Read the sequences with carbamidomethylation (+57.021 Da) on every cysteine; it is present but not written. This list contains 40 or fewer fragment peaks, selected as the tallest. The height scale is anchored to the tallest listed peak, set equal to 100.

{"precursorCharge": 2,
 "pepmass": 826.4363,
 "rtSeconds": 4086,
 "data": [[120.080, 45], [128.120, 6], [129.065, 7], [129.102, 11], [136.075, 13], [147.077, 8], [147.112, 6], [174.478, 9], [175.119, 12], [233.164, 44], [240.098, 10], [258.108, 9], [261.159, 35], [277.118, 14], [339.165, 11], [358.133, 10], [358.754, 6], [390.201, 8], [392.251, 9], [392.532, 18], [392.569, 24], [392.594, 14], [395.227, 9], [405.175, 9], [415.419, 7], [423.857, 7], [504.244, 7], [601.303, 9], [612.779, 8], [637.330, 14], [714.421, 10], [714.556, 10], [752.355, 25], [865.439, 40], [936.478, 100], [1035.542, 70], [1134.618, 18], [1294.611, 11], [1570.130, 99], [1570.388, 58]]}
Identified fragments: y1 +K (147.112); y3 +FT (395.227); y5 +QN (637.330); y6 +D (752.355); y7 +I (865.439); y8 +A (936.478); y9 +V (1035.542); y10 +V (1134.618); b2 +LF (261.159); b3 +E (390.201); y1-H2O (129.102); a2 (233.164); EQ-H2O internal (240.098); EQ internal (258.108); FE internal (277.118); DQN internal (358.133); FEQ internal (405.175); FEQV internal (504.244); F immonium (120.080)
Top hit: LFEQVVAIDQNFTK, near certain
Elemental formula: C76H118N18O23
Calculated mass: 1650.8617 Da
Cleavages seen: 10 of 13
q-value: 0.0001

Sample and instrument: Sample organism: Schistosoma mansoni. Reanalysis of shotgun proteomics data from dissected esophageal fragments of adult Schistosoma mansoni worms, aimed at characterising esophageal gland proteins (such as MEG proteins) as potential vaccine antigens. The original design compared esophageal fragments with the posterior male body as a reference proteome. Proteolysis was carried out with trypsin. Spectrometer: Q Exactive HF.